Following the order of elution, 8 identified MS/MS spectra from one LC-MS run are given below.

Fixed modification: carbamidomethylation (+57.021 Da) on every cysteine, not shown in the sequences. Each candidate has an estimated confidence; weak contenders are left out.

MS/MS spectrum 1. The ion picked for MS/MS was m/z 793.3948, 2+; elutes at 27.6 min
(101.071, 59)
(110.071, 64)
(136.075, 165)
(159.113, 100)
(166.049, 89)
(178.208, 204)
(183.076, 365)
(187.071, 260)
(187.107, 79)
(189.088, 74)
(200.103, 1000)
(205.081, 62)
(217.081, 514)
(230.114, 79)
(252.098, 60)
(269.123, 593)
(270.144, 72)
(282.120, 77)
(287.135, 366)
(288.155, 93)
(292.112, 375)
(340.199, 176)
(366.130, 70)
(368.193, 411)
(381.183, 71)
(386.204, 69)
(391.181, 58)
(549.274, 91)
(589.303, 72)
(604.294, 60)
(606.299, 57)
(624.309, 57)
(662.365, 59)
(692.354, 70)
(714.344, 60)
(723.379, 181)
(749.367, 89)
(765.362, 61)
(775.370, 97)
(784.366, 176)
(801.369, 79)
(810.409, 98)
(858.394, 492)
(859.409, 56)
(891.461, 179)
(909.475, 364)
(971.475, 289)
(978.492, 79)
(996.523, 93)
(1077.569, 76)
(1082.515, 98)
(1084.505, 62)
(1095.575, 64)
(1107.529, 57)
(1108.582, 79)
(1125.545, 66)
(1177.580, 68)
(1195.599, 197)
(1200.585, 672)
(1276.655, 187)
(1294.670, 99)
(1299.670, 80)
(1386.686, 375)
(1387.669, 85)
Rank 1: AQSVTQLGSHVSVSEG
ID confidence: 99%
Formula: C65H108N20O26; Precursor error: +0.4 ppm; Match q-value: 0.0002; Neutral mass: 1584.775 Da
Interpreted peaks:
(101.071, 59) "immonium Q"
(110.071, 64) "immonium H"
(136.075, 165) "unassigned"
(159.113, 100) "int(SV-CO)"
(166.049, 89) "unassigned"
(178.208, 204) "unassigned"
(183.076, 365) "b2-NH3"
(187.071, 260) "y2-H2O"
(187.107, 79) "int(SV)"
(189.088, 74) "int(SE-CO)"
(200.103, 1000) "b2"
(205.081, 62) "y2"
(217.081, 514) "int(SE)"
(230.114, 79) "int(TQ)"
(252.098, 60) "unassigned"
(269.123, 593) "b3-H2O"
(270.144, 72) "int(SVT-H2O)"
(282.120, 77) "int(GSH)"
(287.135, 366) "b3"
(288.155, 93) "int(SVT)"
(292.112, 375) "y3"
(340.199, 176) "unassigned"
(366.130, 70) "unassigned"
(368.193, 411) "b4-H2O"
(381.183, 71) "int(GSHV)"
(386.204, 69) "b4"
(391.181, 58) "y4"
(549.274, 91) "unassigned"
(589.303, 72) "b12-H2O(2+)"
(604.294, 60) "unassigned"
(606.299, 57) "unassigned"
(624.309, 57) "unassigned"
(662.365, 59) "unassigned"
(692.354, 70) "unassigned"
(714.344, 60) "y7"
(723.379, 181) "unassigned"
(749.367, 89) "y15-NH3(2+)"
(765.362, 61) "unassigned"
(775.370, 97) "unassigned"
(784.366, 176) "unassigned"
(801.369, 79) "y8"
(810.409, 98) "unassigned"
(858.394, 492) "y9"
(859.409, 56) "y9 13C"
(891.461, 179) "unassigned"
(909.475, 364) "unassigned"
(971.475, 289) "y10"
(978.492, 79) "unassigned"
(996.523, 93) "unassigned"
(1077.569, 76) "unassigned"
(1082.515, 98) "y11-NH3"
(1084.505, 62) "unassigned"
(1095.575, 64) "unassigned"
(1107.529, 57) "unassigned"
(1108.582, 79) "b11"
(1125.545, 66) "unassigned"
(1177.580, 68) "b12-H2O"
(1195.599, 197) "b12"
(1200.585, 672) "y12"
(1276.655, 187) "b13-H2O"
(1294.670, 99) "b13"
(1299.670, 80) "y13"
(1386.686, 375) "y14"
(1387.669, 85) "y14 13C"

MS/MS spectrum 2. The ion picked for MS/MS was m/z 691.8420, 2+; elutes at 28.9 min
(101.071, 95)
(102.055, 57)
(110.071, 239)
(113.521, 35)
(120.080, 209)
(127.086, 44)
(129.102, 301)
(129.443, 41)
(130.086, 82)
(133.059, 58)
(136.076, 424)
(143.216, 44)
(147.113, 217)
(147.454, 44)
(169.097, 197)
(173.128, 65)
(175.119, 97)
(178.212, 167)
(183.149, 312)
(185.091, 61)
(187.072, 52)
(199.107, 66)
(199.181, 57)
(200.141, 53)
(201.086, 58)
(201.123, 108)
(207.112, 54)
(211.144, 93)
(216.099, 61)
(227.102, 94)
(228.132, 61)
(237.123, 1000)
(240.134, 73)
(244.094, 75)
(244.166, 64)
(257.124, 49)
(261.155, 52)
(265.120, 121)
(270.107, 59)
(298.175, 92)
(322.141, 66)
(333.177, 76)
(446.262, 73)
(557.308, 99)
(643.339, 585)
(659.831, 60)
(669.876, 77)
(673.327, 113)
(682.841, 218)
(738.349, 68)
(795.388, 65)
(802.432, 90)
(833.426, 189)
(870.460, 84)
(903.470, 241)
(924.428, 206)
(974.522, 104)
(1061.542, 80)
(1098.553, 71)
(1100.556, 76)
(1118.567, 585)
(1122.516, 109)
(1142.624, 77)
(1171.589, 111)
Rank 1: TYGSATQDLIGEK
ID confidence: 99%
Formula: C59H95N15O23; Precursor error: -2.2 ppm; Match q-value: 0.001; Neutral mass: 1381.669 Da
Interpreted peaks:
(101.071, 95) "immonium Q"
(102.055, 57) "immonium E"
(110.071, 239) "unassigned"
(113.521, 35) "unassigned"
(120.080, 209) "unassigned"
(127.086, 44) "unassigned"
(129.102, 301) "y1-H2O"
(129.443, 41) "unassigned"
(130.086, 82) "y1-NH3"
(133.059, 58) "unassigned"
(136.076, 424) "immonium Y"
(143.216, 44) "unassigned"
(147.113, 217) "y1"
(147.454, 44) "unassigned"
(169.097, 197) "unassigned"
(173.128, 65) "unassigned"
(175.119, 97) "unassigned"
(178.212, 167) "unassigned"
(183.149, 312) "unassigned"
(185.091, 61) "unassigned"
(187.072, 52) "unassigned"
(199.107, 66) "unassigned"
(199.181, 57) "unassigned"
(200.141, 53) "unassigned"
(201.086, 58) "unassigned"
(201.123, 108) "unassigned"
(207.112, 54) "unassigned"
(211.144, 93) "unassigned"
(216.099, 61) "int(GSA)"
(227.102, 94) "unassigned"
(228.132, 61) "unassigned"
(237.123, 1000) "a2"
(240.134, 73) "unassigned"
(244.094, 75) "unassigned"
(244.166, 64) "unassigned"
(257.124, 49) "unassigned"
(261.155, 52) "unassigned"
(265.120, 121) "b2"
(270.107, 59) "unassigned"
(298.175, 92) "unassigned"
(322.141, 66) "b3"
(333.177, 76) "y3"
(446.262, 73) "y4"
(557.308, 99) "unassigned"
(643.339, 585) "unassigned"
(659.831, 60) "unassigned"
(669.876, 77) "unassigned"
(673.327, 113) "unassigned"
(682.841, 218) "prec-H2O(2+)"
(738.349, 68) "unassigned"
(795.388, 65) "unassigned"
(802.432, 90) "y7"
(833.426, 189) "unassigned"
(870.460, 84) "unassigned"
(903.470, 241) "y8"
(924.428, 206) "unassigned"
(974.522, 104) "y9"
(1061.542, 80) "y10"
(1098.553, 71) "unassigned"
(1100.556, 76) "y11-H2O"
(1118.567, 585) "y11"
(1122.516, 109) "unassigned"
(1142.624, 77) "unassigned"
(1171.589, 111) "unassigned"

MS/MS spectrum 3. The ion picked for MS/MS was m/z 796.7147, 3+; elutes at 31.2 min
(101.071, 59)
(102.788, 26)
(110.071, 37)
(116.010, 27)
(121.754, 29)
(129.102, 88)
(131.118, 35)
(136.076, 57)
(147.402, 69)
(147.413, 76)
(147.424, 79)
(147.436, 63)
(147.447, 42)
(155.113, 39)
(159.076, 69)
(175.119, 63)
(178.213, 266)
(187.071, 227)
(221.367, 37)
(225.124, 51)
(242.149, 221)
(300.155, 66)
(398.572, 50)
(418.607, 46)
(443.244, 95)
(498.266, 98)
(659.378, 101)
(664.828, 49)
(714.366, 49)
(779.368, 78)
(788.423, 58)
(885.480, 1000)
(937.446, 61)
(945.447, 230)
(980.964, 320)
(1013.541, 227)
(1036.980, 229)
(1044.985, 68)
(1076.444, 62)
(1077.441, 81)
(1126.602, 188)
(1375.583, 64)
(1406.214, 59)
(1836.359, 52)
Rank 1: GELQACSSEHYLQPETNGVIR
ID confidence: 99%
Formula: C100H158N30O36S; Precursor error: +2.0 ppm; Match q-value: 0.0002; Neutral mass: 2387.122 Da
Interpreted peaks:
(101.071, 59) "immonium Q"
(102.788, 26) "unassigned"
(110.071, 37) "immonium H"
(116.010, 27) "unassigned"
(121.754, 29) "unassigned"
(129.102, 88) "unassigned"
(131.118, 35) "unassigned"
(136.076, 57) "immonium Y"
(147.402, 69) "unassigned"
(147.413, 76) "unassigned"
(147.424, 79) "unassigned"
(147.436, 63) "unassigned"
(147.447, 42) "unassigned"
(155.113, 39) "unassigned"
(159.076, 69) "a2"
(175.119, 63) "y1"
(178.213, 266) "unassigned"
(187.071, 227) "b2"
(221.367, 37) "unassigned"
(225.124, 51) "unassigned"
(242.149, 221) "int(LQ)"
(300.155, 66) "b3"
(398.572, 50) "unassigned"
(418.607, 46) "unassigned"
(443.244, 95) "y8(2+)"
(498.266, 98) "y9-H2O(2+)"
(659.378, 101) "y6"
(664.828, 49) "unassigned"
(714.366, 49) "unassigned"
(779.368, 78) "unassigned"
(788.423, 58) "y7"
(885.480, 1000) "y8"
(937.446, 61) "unassigned"
(945.447, 230) "y16(2+)"
(980.964, 320) "y17(2+)"
(1013.541, 227) "y9"
(1036.980, 229) "unassigned"
(1044.985, 68) "y18(2+)"
(1076.444, 62) "unassigned"
(1077.441, 81) "unassigned"
(1126.602, 188) "y10"
(1375.583, 64) "b12"
(1406.214, 59) "unassigned"
(1836.359, 52) "unassigned"

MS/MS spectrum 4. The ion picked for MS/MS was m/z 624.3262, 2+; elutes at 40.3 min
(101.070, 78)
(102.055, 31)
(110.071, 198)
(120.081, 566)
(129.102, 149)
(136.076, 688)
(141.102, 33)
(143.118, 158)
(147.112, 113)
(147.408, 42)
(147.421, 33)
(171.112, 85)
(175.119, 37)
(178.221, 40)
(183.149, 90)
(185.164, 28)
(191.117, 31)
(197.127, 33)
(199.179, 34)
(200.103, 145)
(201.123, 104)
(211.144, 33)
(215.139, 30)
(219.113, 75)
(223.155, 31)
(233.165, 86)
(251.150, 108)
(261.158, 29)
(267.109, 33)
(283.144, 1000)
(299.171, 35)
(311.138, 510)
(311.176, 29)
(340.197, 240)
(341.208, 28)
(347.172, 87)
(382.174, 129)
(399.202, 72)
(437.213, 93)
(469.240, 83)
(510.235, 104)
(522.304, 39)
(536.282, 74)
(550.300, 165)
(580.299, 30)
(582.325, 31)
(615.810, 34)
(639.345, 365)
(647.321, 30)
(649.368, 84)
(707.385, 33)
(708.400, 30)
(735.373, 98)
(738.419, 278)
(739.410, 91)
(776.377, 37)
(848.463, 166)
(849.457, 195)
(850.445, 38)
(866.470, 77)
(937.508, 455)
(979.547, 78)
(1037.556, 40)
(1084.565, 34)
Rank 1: YFAQVGLEHLA
ID confidence: 99%
Formula: C59H86N14O16; Precursor error: +2.6 ppm; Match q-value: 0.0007; Neutral mass: 1246.638 Da
Interpreted peaks:
(101.070, 78) "immonium Q"
(102.055, 31) "immonium E"
(110.071, 198) "immonium H"
(120.081, 566) "immonium F"
(129.102, 149) "unassigned"
(136.076, 688) "immonium Y"
(141.102, 33) "unassigned"
(143.118, 158) "int(GL-CO)"
(147.112, 113) "unassigned"
(147.408, 42) "unassigned"
(147.421, 33) "unassigned"
(171.112, 85) "int(GL)"
(175.119, 37) "unassigned"
(178.221, 40) "unassigned"
(183.149, 90) "unassigned"
(185.164, 28) "unassigned"
(191.117, 31) "int(FA-CO)"
(197.127, 33) "unassigned"
(199.179, 34) "unassigned"
(200.103, 145) "int(AQ)"
(201.123, 104) "unassigned"
(211.144, 33) "unassigned"
(215.139, 30) "unassigned"
(219.113, 75) "int(FA)"
(223.155, 31) "int(HL-CO)"
(233.165, 86) "unassigned"
(251.150, 108) "int(HL)"
(261.158, 29) "unassigned"
(267.109, 33) "int(EH)"
(283.144, 1000) "a2"
(299.171, 35) "int(AQV)"
(311.138, 510) "b2"
(311.176, 29) "unassigned"
(340.197, 240) "y3"
(341.208, 28) "unassigned"
(347.172, 87) "int(FAQ)"
(382.174, 129) "b3"
(399.202, 72) "unassigned"
(437.213, 93) "int(GLEH)"
(469.240, 83) "y4"
(510.235, 104) "b4"
(522.304, 39) "unassigned"
(536.282, 74) "unassigned"
(550.300, 165) "unassigned"
(580.299, 30) "unassigned"
(582.325, 31) "y5"
(615.810, 34) "prec-NH3(2+)"
(639.345, 365) "y6"
(647.321, 30) "unassigned"
(649.368, 84) "unassigned"
(707.385, 33) "unassigned"
(708.400, 30) "unassigned"
(735.373, 98) "unassigned"
(738.419, 278) "y7"
(739.410, 91) "y7 13C"
(776.377, 37) "unassigned"
(848.463, 166) "y8-H2O"
(849.457, 195) "unassigned"
(850.445, 38) "unassigned"
(866.470, 77) "y8"
(937.508, 455) "y9"
(979.547, 78) "unassigned"
(1037.556, 40) "unassigned"
(1084.565, 34) "y10"

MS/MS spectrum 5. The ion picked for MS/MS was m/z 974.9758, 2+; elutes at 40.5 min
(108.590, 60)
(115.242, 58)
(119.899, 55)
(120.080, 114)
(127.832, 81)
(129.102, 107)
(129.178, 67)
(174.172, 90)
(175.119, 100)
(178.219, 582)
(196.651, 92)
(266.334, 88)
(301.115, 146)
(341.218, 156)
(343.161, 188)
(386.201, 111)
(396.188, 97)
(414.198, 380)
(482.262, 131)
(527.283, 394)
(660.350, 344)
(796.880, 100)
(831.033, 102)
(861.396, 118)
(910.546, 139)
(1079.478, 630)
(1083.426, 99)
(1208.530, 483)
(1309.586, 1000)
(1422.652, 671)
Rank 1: GGLDAIITEGGENFSQGQR
ID confidence: 90%
Formula: C81H129N25O31; Precursor error: +4.3 ppm; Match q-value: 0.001; Neutral mass: 1947.937 Da
Interpreted peaks:
(108.590, 60) "unassigned"
(115.242, 58) "unassigned"
(119.899, 55) "unassigned"
(120.080, 114) "immonium F"
(127.832, 81) "unassigned"
(129.102, 107) "unassigned"
(129.178, 67) "unassigned"
(174.172, 90) "unassigned"
(175.119, 100) "y1"
(178.219, 582) "unassigned"
(196.651, 92) "unassigned"
(266.334, 88) "unassigned"
(301.115, 146) "int(GEN)"
(341.218, 156) "unassigned"
(343.161, 188) "b4"
(386.201, 111) "a5"
(396.188, 97) "b5-H2O"
(414.198, 380) "b5"
(482.262, 131) "unassigned"
(527.283, 394) "b6"
(660.350, 344) "unassigned"
(796.880, 100) "unassigned"
(831.033, 102) "unassigned"
(861.396, 118) "y16(2+)"
(910.546, 139) "unassigned"
(1079.478, 630) "y10"
(1083.426, 99) "unassigned"
(1208.530, 483) "y11"
(1309.586, 1000) "y12"
(1422.652, 671) "y13"

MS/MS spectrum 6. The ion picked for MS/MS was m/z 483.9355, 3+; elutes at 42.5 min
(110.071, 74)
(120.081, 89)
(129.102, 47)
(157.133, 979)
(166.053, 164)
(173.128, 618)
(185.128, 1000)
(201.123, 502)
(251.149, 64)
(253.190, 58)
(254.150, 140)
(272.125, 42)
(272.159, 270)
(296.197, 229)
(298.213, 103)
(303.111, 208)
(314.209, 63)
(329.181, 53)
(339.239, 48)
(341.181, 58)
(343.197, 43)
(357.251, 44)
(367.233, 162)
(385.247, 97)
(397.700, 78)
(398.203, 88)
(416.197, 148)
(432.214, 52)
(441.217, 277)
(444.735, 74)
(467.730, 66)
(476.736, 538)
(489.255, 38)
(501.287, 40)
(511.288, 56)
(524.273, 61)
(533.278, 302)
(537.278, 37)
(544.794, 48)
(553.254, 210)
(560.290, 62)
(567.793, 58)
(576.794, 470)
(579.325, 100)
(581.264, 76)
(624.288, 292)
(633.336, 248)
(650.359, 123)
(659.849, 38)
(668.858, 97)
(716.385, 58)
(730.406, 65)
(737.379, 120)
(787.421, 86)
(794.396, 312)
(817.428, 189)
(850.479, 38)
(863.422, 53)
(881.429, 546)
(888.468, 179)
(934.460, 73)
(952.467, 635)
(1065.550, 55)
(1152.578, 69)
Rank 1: LALSIASGLAHLHM(ox)
ID confidence: 99%
Formula: C64H108N18O18S; Precursor error: +2.5 ppm; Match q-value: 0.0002; Neutral mass: 1448.785 Da
Interpreted peaks:
(110.071, 74) "immonium H"
(120.081, 89) "unassigned"
(129.102, 47) "unassigned"
(157.133, 979) "a2"
(166.053, 164) "y1"
(173.128, 618) "int(LS-CO)"
(185.128, 1000) "b2"
(201.123, 502) "int(LS)"
(251.149, 64) "int(HL)"
(253.190, 58) "unassigned"
(254.150, 140) "int(ALS-H2O)"
(272.125, 42) "unassigned"
(272.159, 270) "int(ALS)"
(296.197, 229) "int(LSI-H2O)"
(298.213, 103) "b3"
(303.111, 208) "y2"
(314.209, 63) "int(LSI)"
(329.181, 53) "int(IASG)"
(339.239, 48) "unassigned"
(341.181, 58) "unassigned"
(343.197, 43) "unassigned"
(357.251, 44) "a4"
(367.233, 162) "b4-H2O"
(385.247, 97) "b4"
(397.700, 78) "y7(2+)"
(398.203, 88) "unassigned"
(416.197, 148) "y3"
(432.214, 52) "y8-H2O(2+)"
(441.217, 277) "y8(2+)"
(444.735, 74) "y9-CH4SO(2+)"
(467.730, 66) "y9-H2O(2+)"
(476.736, 538) "y9(2+)"
(489.255, 38) "y4-CH4SO"
(501.287, 40) "y10-CH4SO(2+)"
(511.288, 56) "unassigned"
(524.273, 61) "y10-H2O(2+)"
(533.278, 302) "y10(2+)"
(537.278, 37) "unassigned"
(544.794, 48) "y11-CH4SO(2+)"
(553.254, 210) "y4"
(560.290, 62) "y5-CH4SO"
(567.793, 58) "y11-H2O(2+)"
(576.794, 470) "y11(2+)"
(579.325, 100) "unassigned"
(581.264, 76) "unassigned"
(624.288, 292) "y5"
(633.336, 248) "y12(2+)"
(650.359, 123) "unassigned"
(659.849, 38) "y13-H2O(2+)"
(668.858, 97) "y13(2+)"
(716.385, 58) "unassigned"
(730.406, 65) "y7-CH4SO"
(737.379, 120) "y6"
(787.421, 86) "unassigned"
(794.396, 312) "y7"
(817.428, 189) "y8-CH4SO"
(850.479, 38) "unassigned"
(863.422, 53) "y8-H2O"
(881.429, 546) "y8"
(888.468, 179) "y9-CH4SO"
(934.460, 73) "y9-H2O"
(952.467, 635) "y9"
(1065.550, 55) "y10"
(1152.578, 69) "y11"

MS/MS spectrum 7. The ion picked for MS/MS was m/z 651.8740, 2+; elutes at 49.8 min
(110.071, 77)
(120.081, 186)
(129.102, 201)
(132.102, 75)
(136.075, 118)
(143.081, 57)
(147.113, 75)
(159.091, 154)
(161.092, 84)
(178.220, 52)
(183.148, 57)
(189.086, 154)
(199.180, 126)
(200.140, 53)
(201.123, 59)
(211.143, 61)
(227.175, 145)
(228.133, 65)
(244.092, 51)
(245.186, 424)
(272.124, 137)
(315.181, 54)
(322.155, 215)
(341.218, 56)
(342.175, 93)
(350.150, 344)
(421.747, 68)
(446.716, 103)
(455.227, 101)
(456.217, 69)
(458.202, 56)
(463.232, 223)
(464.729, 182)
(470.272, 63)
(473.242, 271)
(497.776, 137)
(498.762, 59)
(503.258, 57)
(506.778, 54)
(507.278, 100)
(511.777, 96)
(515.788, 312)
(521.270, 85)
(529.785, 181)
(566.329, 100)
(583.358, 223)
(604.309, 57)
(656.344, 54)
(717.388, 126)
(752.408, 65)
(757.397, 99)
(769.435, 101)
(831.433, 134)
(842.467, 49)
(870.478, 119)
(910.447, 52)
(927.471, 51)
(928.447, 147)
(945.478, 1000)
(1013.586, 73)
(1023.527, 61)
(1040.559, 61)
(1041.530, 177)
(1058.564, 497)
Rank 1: STTWKLNNLLL
ID confidence: 99%
Formula: C60H99N15O17; Precursor error: -0.7 ppm; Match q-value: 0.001; Neutral mass: 1301.733 Da
Interpreted peaks:
(110.071, 77) "unassigned"
(120.081, 186) "unassigned"
(129.102, 201) "unassigned"
(132.102, 75) "y1"
(136.075, 118) "unassigned"
(143.081, 57) "unassigned"
(147.113, 75) "unassigned"
(159.091, 154) "immonium W"
(161.092, 84) "a2"
(178.220, 52) "unassigned"
(183.148, 57) "unassigned"
(189.086, 154) "b2"
(199.180, 126) "unassigned"
(200.140, 53) "int(LN-CO)"
(201.123, 59) "unassigned"
(211.143, 61) "unassigned"
(227.175, 145) "y2-H2O"
(228.133, 65) "int(LN)"
(244.092, 51) "unassigned"
(245.186, 424) "y2"
(272.124, 137) "b3-H2O"
(315.181, 54) "int(WK)"
(322.155, 215) "unassigned"
(341.218, 56) "int(NLL)"
(342.175, 93) "int(LNN)"
(350.150, 344) "unassigned"
(421.747, 68) "unassigned"
(446.716, 103) "unassigned"
(455.227, 101) "unassigned"
(456.217, 69) "unassigned"
(458.202, 56) "b4-H2O"
(463.232, 223) "unassigned"
(464.729, 182) "b8-NH3(2+)"
(470.272, 63) "int(KLNN)"
(473.242, 271) "b8(2+)"
(497.776, 137) "unassigned"
(498.762, 59) "unassigned"
(503.258, 57) "unassigned"
(506.778, 54) "unassigned"
(507.278, 100) "unassigned"
(511.777, 96) "unassigned"
(515.788, 312) "unassigned"
(521.270, 85) "b9-NH3(2+)"
(529.785, 181) "b9(2+)"
(566.329, 100) "unassigned"
(583.358, 223) "unassigned"
(604.309, 57) "b5"
(656.344, 54) "unassigned"
(717.388, 126) "b6"
(752.408, 65) "unassigned"
(757.397, 99) "unassigned"
(769.435, 101) "unassigned"
(831.433, 134) "b7"
(842.467, 49) "unassigned"
(870.478, 119) "unassigned"
(910.447, 52) "unassigned"
(927.471, 51) "b8-H2O"
(928.447, 147) "b8-NH3"
(945.478, 1000) "b8"
(1013.586, 73) "unassigned"
(1023.527, 61) "unassigned"
(1040.559, 61) "b9-H2O"
(1041.530, 177) "b9-NH3"
(1058.564, 497) "b9"

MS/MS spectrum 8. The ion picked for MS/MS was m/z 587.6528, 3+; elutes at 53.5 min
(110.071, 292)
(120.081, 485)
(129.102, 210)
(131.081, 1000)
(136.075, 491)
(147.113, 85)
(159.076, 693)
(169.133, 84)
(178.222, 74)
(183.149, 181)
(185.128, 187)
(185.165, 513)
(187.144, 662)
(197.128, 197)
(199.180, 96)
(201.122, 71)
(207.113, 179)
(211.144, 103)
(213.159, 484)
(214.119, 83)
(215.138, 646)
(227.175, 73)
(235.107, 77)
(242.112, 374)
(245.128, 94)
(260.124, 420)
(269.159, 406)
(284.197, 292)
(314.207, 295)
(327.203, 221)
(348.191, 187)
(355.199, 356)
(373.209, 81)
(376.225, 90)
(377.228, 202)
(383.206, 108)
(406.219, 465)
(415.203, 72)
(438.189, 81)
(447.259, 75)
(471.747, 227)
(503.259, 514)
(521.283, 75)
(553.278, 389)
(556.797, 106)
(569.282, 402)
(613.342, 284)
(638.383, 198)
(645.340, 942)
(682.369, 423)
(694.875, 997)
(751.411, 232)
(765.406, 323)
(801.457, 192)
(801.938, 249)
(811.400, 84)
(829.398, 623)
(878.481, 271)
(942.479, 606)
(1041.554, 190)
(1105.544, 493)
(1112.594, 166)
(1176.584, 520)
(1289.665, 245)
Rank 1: SATLVLAYLM(ox)LYHHL
ID confidence: 99%
Formula: C83H129N19O21S; Precursor error: +2.0 ppm; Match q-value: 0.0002; Neutral mass: 1759.937 Da
Interpreted peaks:
(110.071, 292) "immonium H"
(120.081, 485) "unassigned"
(129.102, 210) "unassigned"
(131.081, 1000) "a2"
(136.075, 491) "immonium Y"
(147.113, 85) "unassigned"
(159.076, 693) "b2"
(169.133, 84) "unassigned"
(178.222, 74) "unassigned"
(183.149, 181) "unassigned"
(185.128, 187) "int(LA)"
(185.165, 513) "int(LV-CO)"
(187.144, 662) "int(TL-CO)"
(197.128, 197) "int(TL-H2O)"
(199.180, 96) "unassigned"
(201.122, 71) "unassigned"
(207.113, 179) "int(AY-CO)"
(211.144, 103) "unassigned"
(213.159, 484) "int(LV)"
(214.119, 83) "unassigned"
(215.138, 646) "int(TL)"
(227.175, 73) "unassigned"
(235.107, 77) "int(AY)"
(242.112, 374) "b3-H2O"
(245.128, 94) "unassigned"
(260.124, 420) "b3"
(269.159, 406) "y2"
(284.197, 292) "int(VLA)"
(314.207, 295) "int(TLV)"
(327.203, 221) "unassigned"
(348.191, 187) "int(LAY)"
(355.199, 356) "b4-H2O"
(373.209, 81) "b4"
(376.225, 90) "unassigned"
(377.228, 202) "unassigned"
(383.206, 108) "y6-CH4SO(2+)"
(406.219, 465) "y3"
(415.203, 72) "y6(2+)"
(438.189, 81) "int(YHH)"
(447.259, 75) "int(VLAY)"
(471.747, 227) "y7(2+)"
(503.259, 514) "unassigned"
(521.283, 75) "y8-CH4SO(2+)"
(553.278, 389) "y8(2+)"
(556.797, 106) "unassigned"
(569.282, 402) "y4"
(613.342, 284) "y10-CH4SO(2+)"
(638.383, 198) "b7-H2O"
(645.340, 942) "y10(2+)"
(682.369, 423) "y5"
(694.875, 997) "y11(2+)"
(751.411, 232) "y12(2+)"
(765.406, 323) "y6-CH4SO"
(801.457, 192) "b8-H2O"
(801.938, 249) "y13(2+)"
(811.400, 84) "unassigned"
(829.398, 623) "y6"
(878.481, 271) "y7-CH4SO"
(942.479, 606) "y7"
(1041.554, 190) "y8-CH4SO"
(1105.544, 493) "y8"
(1112.594, 166) "y9-CH4SO"
(1176.584, 520) "y9"
(1289.665, 245) "y10"

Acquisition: Recorded for this sample: run type: standard; material: synthetic tryptic peptide pool. MS/MS on Orbitrap Fusion ETD, fragmentation by HCD. These are synthetic peptides, not a digest.